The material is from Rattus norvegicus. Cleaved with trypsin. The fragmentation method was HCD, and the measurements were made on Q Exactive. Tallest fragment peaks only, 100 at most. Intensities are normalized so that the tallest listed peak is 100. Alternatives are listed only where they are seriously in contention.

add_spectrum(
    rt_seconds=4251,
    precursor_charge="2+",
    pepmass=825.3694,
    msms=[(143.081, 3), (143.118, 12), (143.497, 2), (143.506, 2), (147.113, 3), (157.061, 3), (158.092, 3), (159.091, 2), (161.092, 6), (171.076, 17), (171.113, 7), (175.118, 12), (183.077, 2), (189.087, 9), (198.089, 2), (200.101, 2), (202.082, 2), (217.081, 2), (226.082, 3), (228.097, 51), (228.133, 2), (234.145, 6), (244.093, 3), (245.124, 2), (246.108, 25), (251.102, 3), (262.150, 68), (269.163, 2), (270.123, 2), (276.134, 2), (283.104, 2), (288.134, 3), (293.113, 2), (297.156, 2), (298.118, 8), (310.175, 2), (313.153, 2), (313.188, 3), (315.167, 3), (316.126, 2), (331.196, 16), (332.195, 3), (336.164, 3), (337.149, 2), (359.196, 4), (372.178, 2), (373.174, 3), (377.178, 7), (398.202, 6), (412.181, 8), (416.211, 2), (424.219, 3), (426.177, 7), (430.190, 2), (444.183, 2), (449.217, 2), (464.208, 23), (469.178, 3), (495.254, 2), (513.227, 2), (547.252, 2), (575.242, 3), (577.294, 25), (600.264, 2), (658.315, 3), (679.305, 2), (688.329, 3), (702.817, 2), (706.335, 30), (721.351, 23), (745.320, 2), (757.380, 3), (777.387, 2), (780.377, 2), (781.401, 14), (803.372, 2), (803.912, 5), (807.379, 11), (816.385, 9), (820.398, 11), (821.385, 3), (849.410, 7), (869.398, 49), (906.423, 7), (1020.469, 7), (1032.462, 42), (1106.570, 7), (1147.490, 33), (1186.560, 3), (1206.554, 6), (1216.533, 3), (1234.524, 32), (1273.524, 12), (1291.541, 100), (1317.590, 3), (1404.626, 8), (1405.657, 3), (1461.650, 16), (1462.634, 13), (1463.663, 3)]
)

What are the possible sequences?
#1 STGLGSDYYELSDSR, probability 0.99

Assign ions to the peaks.
143.118 [internal GL-CO] | 158.092 [y1-NH3] | 161.092 [a2] | 171.076 [b2-H2O] | 171.113 [internal GL] | 175.118 [y1] | 189.087 [b2] | 228.097 [b3-H2O] | 228.133 [internal GLG] | 245.124 [y2-NH3] | 246.108 [b3] | 262.150 [y2] | 293.113 [internal YE] | 315.167 [internal GLGS] | 331.196 [a4] | 359.196 [b4] | 373.174 [internal LGSD] | 377.178 [y3] | 398.202 [b5-H2O] | 416.211 [b5] | 464.208 [y4] | 577.294 [y5] | 600.264 [b7-H2O] | 688.329 [y6-H2O] | 702.817 [y12^2+] | 706.335 [y6] | 869.398 [y7] | 1032.462 [y8] | 1147.490 [y9] | 1234.524 [y10] | 1273.524 [y11-H2O] | 1291.541 [y11] | 1404.626 [y12] | 1461.650 [y13]

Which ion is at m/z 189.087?
m/z 189.087 is identified as b2, representing the first 2 residues (ST), charge 1+.

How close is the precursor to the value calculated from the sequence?
Error +1.6 ppm vs. calculated m/z 825.3681.

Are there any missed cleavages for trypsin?
None.

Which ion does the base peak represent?
m/z 1291.541, ion y11, the last 11 residues (GSDYYELSDSR), charge 1+.